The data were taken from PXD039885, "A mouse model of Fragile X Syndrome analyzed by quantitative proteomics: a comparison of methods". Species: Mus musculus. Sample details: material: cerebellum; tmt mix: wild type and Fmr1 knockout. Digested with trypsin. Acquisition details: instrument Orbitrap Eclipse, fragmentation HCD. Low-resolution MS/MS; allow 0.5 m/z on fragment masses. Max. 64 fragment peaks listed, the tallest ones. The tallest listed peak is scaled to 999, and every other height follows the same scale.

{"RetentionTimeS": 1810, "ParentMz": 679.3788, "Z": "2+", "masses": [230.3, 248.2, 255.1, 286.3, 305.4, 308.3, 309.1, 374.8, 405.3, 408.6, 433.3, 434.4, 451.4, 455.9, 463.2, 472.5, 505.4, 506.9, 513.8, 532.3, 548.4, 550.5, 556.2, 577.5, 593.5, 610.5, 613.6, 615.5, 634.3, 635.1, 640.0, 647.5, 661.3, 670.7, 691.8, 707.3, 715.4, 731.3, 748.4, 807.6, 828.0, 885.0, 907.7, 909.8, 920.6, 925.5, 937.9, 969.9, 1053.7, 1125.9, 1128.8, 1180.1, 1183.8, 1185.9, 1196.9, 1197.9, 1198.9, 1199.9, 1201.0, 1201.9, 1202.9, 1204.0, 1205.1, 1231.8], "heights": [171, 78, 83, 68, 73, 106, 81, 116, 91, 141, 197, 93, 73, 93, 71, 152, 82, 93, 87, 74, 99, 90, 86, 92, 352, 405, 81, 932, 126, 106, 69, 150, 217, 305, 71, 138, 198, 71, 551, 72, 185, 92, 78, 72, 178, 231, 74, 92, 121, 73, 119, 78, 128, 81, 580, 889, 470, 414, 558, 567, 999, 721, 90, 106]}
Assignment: (tmtpro)-QSNNPPLQR
Match confidence: 95%
PTMs: a TMTpro tag on the N-terminus
Calculated mass: 1356.7435 Da
Precursor mass error: -0.3 ppm
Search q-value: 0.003
Protein: Cleavage and polyadenylation specificity factor subunit 4 (Cpsf4, E0CXT7)
Organism: Mus musculus
Neutral mass: 1356.743 Da
Stretches of unproven order: S2-N3, P5-Q8
Assigned peaks:
286.3,y2-NH3
405.3,a1
433.3,b1
463.2,y8++
610.5,y5
634.3,b3
670.7,prec-H2O++
748.4,b4
925.5,y8
1183.8,b8